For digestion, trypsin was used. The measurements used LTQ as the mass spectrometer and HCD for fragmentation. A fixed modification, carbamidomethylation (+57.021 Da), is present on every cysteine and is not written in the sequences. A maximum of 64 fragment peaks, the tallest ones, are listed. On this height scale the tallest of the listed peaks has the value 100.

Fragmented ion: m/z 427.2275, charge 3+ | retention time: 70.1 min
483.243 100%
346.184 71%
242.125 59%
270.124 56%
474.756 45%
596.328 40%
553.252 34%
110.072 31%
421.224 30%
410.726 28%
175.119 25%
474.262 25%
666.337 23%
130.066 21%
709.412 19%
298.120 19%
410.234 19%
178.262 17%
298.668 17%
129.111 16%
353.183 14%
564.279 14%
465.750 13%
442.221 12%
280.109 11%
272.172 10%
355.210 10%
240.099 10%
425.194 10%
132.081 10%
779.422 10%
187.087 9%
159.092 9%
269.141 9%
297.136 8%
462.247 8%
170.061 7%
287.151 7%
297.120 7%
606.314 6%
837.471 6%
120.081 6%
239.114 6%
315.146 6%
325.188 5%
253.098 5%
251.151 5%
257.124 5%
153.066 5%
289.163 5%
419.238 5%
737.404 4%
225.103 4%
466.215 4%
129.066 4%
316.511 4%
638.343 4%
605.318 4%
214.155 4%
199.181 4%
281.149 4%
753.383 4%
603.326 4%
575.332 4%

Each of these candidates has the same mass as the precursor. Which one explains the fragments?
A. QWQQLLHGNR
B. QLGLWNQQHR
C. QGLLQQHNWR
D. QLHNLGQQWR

Option: A; peptide: QWQQLLHGNR. Matches (b and y ions) = 12 for A, 1 for B, 1 for C and 1 for D.

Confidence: 99%
Assigned peaks: imm(H) (110.072); imm(W) (159.092); y1 (175.119); y4++ (242.125); internal LH (251.151); internal QQ (257.124); a2 (287.151); y2 (289.163); b2-H2O (297.136); b2-NH3 (298.120); y5++ (298.668); b2 (315.146); y3 (346.184); y6++ (355.210); y7-NH3++ (410.726); y7++ (419.238); precursor-H2O+++ (421.224); b3-H2O (425.194); y4-NH3 (466.215); y8-NH3++ (474.756); y4 (483.243); b4-H2O (553.252); y5 (596.328); b5-H2O (666.337); y6 (709.412); b6-H2O (779.422); y7 (837.471)